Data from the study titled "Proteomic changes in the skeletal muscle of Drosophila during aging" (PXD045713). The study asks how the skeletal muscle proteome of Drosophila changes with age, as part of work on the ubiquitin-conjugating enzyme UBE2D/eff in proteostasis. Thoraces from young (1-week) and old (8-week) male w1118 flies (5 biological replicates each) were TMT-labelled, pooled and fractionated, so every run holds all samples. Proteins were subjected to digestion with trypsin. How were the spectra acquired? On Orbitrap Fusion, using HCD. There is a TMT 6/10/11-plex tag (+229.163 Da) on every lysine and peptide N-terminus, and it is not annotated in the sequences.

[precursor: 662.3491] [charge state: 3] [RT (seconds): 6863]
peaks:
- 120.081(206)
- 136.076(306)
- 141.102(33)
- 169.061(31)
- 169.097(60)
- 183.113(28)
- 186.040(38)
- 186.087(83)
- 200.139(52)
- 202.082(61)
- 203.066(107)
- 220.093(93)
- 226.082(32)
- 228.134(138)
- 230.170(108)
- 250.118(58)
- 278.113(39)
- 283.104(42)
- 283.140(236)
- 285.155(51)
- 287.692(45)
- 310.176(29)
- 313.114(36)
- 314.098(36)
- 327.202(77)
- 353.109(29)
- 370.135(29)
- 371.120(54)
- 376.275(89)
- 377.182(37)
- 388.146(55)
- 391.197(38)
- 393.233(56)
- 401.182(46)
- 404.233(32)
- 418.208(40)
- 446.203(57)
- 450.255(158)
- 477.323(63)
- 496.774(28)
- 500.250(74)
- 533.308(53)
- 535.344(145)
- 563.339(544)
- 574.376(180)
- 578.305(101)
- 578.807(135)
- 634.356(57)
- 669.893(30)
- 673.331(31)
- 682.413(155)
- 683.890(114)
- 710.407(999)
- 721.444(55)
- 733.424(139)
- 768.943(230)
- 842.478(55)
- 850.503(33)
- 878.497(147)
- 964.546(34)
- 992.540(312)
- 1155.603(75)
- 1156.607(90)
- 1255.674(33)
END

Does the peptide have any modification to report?
No reportable modification.

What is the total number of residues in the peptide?
Length: 16 residues.

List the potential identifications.
* YGLFPANYVQVVGQNS: very strong, 99%

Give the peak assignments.
| m/z | ion |
|---|---|
| 710.407 | b4 |
| 563.339 | b3 |
| 992.540 | b7 |
| 136.076 | immonium Y |
| 283.140 | int. PAN |
| 120.081 | immonium F |
| 450.255 | b2 |
| 682.413 | a4 |
| 878.497 | b6 |
| 535.344 | a3 |
| 228.134 | int. VQ |
| 230.170 | tag ion |
| 203.066 | y2-NH3 |
| 220.093 | y2 |
| 1156.607 | b8 iso1 |
| 186.087 | int. AN |
| 327.202 | int. VQV |
| 1155.603 | b8 |
| 202.082 | y2-H2O |
| 169.097 | int. PA |
| 250.118 | int. NY-CO |
| 446.203 | int. PANY |
| 393.233 | b1 |
| 388.146 | y4-NH3 |
| 200.139 | int. VQ-CO |
| 285.155 | int. VGQ |
| 278.113 | int. NY |
| 391.197 | int. YVQ |
| 377.182 | int. NYV |
| 964.546 | a7 |
| 850.503 | a6 |
| 141.102 | int. PA-CO |
| 673.331 | int. PANYVQ |

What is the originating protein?
Cortactin, isoform A (Cortactin, Q9VDF4), residues 544 to 559.

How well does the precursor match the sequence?
Against the calculated m/z of 662.3492, the error is -0.1 ppm.